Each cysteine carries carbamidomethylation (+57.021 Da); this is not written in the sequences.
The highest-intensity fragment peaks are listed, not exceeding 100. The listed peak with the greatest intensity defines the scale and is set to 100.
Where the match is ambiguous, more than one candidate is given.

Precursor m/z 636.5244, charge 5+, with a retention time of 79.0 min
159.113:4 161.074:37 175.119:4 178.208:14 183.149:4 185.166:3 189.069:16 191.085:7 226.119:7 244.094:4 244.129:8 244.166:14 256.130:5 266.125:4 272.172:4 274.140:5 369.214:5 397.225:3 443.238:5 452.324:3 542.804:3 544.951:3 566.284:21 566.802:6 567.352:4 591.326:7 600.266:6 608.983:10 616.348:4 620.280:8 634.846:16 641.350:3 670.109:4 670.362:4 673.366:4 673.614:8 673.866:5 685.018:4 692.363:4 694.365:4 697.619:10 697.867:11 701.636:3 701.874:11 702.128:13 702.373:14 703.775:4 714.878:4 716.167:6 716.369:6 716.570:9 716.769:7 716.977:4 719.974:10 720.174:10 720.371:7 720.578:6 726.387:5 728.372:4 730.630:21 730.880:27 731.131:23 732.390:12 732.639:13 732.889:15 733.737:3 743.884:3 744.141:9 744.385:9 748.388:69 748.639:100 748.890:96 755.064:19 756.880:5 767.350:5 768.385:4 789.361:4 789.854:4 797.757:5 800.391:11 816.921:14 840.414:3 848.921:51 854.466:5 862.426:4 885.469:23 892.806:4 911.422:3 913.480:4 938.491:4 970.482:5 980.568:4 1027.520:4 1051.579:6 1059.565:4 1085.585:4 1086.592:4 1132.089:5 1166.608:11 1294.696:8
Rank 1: GMADQDGLKPIIDKPSEDSPPLEM[Oxidation]LGPRR
Confidence: 99%
Modified residues: oxidation on M24 | Molecular formula: C135H224N38O46S2 | Matched intensity: 24% | Backbone bonds with an ion: 16 of 28 | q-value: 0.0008 | Precursor neutral mass: 3177.586 Da | Order not fixed by the main ion series: G1-M2, A3-Q5, G7-L8, P10-I11, P21-R28
Marked peaks:
848.921,y15++
161.074,a2+
566.284,y15+++
755.064,y20+++
189.069,b2+
634.846,y11++
816.921,y15-CH4SO++
800.391,y14++
608.983,y16+++
591.326,y10++
797.757,y21+++
756.880,y13++
854.466,y23+++
1132.089,y20++
970.482,y17++
892.806,y24+++
567.352,int. PIIDK
692.363,y12++
175.119,y1+
685.018,y18+++
542.804,y9++
452.324,int. LKPI
840.414,y15-NH3++

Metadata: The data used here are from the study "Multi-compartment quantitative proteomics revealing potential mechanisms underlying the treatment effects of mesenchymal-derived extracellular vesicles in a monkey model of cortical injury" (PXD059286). The biological material was derived from Macaca mulatta. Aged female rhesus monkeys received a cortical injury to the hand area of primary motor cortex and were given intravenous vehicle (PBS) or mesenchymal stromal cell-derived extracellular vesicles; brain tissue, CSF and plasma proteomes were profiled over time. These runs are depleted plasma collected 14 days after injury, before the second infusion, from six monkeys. Experimental condition: material: depleted plasma; health: cortical injury of primary motor cortex; time: 14 days after injury (before second infusion). Protease for the digest: trypsin. Instrument: Orbitrap Fusion Lumos, HCD.